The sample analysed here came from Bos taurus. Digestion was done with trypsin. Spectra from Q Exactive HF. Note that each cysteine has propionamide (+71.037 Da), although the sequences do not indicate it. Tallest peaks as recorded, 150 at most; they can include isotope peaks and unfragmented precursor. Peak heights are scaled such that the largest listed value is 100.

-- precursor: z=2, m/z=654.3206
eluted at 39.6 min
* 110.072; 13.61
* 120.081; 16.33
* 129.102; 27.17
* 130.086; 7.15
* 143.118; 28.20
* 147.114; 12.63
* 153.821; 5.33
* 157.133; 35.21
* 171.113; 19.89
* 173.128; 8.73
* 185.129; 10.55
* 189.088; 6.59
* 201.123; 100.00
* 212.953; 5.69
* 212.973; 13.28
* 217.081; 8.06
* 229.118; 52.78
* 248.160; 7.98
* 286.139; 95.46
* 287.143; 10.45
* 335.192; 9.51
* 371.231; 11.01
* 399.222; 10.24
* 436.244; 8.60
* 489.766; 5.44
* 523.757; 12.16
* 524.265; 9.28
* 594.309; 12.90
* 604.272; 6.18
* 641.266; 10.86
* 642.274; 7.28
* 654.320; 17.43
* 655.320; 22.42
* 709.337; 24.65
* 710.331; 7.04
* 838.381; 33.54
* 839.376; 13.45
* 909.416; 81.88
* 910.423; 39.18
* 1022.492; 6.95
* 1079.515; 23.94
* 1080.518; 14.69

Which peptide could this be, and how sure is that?
DLGLAQ(deam)DSATSTK - confident

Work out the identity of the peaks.
129.102 -> y1-H2O+, 130.086 -> y1-NH3+, 143.118 -> internal LG-CO, 147.114 -> y1+, 157.133 -> internal LA-CO, 171.113 -> internal LG, 185.129 -> internal LA, 189.088 -> internal TS, 201.123 -> a2+, 229.118 -> b2+, 248.160 -> y2+, 286.139 -> b3+, 287.143 -> b3+ iso1, 335.192 -> y3+, 371.231 -> a4+, 399.222 -> b4+, 436.244 -> y4+, 594.309 -> y6+, 654.320 -> precursor++, 709.337 -> y7+, 838.381 -> y8+, 909.416 -> y9+, 910.423 -> y9+ iso1, 1022.492 -> y10+, 1079.515 -> y11+, 1080.518 -> y11+ iso1

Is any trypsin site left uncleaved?
None present.

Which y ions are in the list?
y1, y2, y3, y4, y6, y7, y8, y9, y10 and y11.